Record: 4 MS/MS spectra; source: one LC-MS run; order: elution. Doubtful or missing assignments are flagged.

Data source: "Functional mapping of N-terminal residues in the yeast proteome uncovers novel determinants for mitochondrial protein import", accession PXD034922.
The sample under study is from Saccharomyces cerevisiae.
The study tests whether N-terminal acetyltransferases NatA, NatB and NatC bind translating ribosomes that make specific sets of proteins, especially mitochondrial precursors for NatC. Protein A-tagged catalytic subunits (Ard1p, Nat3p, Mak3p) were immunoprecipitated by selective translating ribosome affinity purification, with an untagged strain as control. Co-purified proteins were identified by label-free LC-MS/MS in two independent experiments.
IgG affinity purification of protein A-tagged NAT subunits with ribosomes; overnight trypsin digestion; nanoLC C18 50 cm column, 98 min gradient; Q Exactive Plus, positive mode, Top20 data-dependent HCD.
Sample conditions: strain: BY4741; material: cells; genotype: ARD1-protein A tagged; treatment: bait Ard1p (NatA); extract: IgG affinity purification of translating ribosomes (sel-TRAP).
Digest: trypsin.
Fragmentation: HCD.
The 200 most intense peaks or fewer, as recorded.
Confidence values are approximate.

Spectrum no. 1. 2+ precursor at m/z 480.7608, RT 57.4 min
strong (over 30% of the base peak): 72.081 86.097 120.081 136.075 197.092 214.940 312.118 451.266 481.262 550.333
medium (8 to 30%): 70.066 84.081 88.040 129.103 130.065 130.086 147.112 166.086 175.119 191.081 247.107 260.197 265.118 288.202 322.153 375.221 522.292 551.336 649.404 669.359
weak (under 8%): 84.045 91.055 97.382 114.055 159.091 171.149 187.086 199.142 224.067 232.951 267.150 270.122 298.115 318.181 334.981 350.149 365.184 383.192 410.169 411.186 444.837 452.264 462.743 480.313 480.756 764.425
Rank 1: VN[Ammonia-loss]DVVYIR
Confidence in the match: 0.75
Neutral mass: 959.507 Da
Explained peaks: y1+ = 175.12, y2+ = 288.20, y3+ = 451.27, y4+ = 550.33, y5+ = 649.40, y6+ = 764.43, b2+ = 197.09, b3+ = 312.12, b4+ = 411.19, a4+ = 383.19, int. VV-CO = 171.15, int. VV = 199.14, imm V = 72.08, imm L/I = 86.10, imm D = 88.04, imm Y = 136.08, y4+ 13C = 551.34

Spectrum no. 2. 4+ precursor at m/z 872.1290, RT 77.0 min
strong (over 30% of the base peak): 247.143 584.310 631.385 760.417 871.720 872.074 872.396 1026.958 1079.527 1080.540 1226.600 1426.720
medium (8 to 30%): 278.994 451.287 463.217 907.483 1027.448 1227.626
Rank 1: EVNENSYDEDMDDTTSNVSLFGDFESVNLAK as its M+1 isotope
Confidence in the match: 0.60
Neutral mass: 3484.487 Da (M+1 peak)
Explained peaks: y6+ = 631.39, y7+ = 760.42, y8+ = 907.48, y10+ = 1079.53, y11+ = 1226.60, y13+ = 1426.72, int. FESV = 463.22

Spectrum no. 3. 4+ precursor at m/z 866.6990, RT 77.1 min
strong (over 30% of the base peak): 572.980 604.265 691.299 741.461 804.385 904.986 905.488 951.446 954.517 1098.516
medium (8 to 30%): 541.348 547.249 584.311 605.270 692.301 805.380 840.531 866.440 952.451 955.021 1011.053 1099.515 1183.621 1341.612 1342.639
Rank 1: KVVMTFPGHVSPVSTLQVITNEFFISGAEGDR as its M+1 isotope
Confidence in the match: 0.90
Share of listed intensity explained: 80% | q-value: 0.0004 | Protein: U3 small nucleolar RNA-associated protein 5 (UTP5, Q04177) | Protein's organism: Saccharomyces cerevisiae | Neutral mass: 3462.767 Da (M+1 peak)
Explained peaks: y5+ = 547.25, y6+ = 604.27, y7+ = 691.30, y8+ = 804.39, y9+ = 951.45, y10+ = 1098.52, y12+ = 1341.61, b11+ = 1183.62, b17++ = 904.99, b18++ = 954.52, b19++ = 1011.05, prec++++ = 866.44, y6+ 13C = 605.27, y7+ 13C = 692.30, b17++ 13C = 905.49, y9+ 13C = 952.45, b18++ 13C = 955.02, y10+ 13C = 1099.52

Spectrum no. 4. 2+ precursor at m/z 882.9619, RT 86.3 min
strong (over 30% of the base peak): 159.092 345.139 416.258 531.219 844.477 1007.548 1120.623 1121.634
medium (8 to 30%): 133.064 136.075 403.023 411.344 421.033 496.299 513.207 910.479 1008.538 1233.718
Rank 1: ETNWIIYPLWVMAK as its M+1 isotope
Confidence in the match: 0.90
Share of listed intensity explained: 74% | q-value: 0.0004 | Protein: Cop9 signalosome complex subunit 12 (CSN12, P47130) | Protein's organism: Saccharomyces cerevisiae | Neutral mass: 1763.909 Da (M+1 peak)
Explained peaks: y7+ = 844.48, y8+ = 1007.55, y9+ = 1120.62, y10+ = 1233.72, b3+ = 345.14, b4+ = 531.22, b4-H2O+ = 513.21, imm Y = 136.08, imm W = 159.09, y9+ 13C = 1121.63